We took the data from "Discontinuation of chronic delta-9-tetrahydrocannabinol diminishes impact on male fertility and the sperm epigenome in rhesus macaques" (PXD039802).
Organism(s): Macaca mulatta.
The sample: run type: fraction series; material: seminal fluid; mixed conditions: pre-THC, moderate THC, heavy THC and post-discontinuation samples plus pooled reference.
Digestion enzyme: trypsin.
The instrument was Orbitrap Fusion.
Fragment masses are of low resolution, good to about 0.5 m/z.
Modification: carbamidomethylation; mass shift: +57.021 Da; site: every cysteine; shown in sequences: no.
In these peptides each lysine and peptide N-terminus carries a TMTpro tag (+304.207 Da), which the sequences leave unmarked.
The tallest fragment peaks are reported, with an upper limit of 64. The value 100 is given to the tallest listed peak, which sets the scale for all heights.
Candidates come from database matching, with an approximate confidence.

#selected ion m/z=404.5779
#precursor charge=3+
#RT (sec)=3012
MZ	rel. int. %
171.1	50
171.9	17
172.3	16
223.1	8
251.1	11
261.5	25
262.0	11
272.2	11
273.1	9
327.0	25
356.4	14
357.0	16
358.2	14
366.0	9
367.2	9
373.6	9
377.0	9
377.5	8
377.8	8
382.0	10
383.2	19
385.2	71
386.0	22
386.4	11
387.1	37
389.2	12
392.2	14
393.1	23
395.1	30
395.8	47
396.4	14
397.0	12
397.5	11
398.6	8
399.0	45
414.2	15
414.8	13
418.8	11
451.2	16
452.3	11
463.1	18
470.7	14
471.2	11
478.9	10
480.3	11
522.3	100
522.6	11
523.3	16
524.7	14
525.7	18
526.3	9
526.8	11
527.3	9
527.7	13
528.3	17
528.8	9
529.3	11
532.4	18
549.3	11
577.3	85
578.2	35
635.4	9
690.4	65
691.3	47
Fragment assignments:
ion	m/z
y2	272.2
y3-H2O	367.2
y3	385.2
b1	392.2
b5++	414.2
y4	522.3
a3	549.3
b3	577.3
b3 isotope	578.2
y5	635.4
b4	690.4
First choice: SANLHLPR, very high, 99%
Modified residues: only the fixed ones; Formula: C47[13C]7H91N15[15N]2O14; Error: +1.0 ppm; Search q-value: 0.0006; Precursor neutral mass: 1210.712 Da; Order not fixed by the main ion series: A2-N3, P7-R8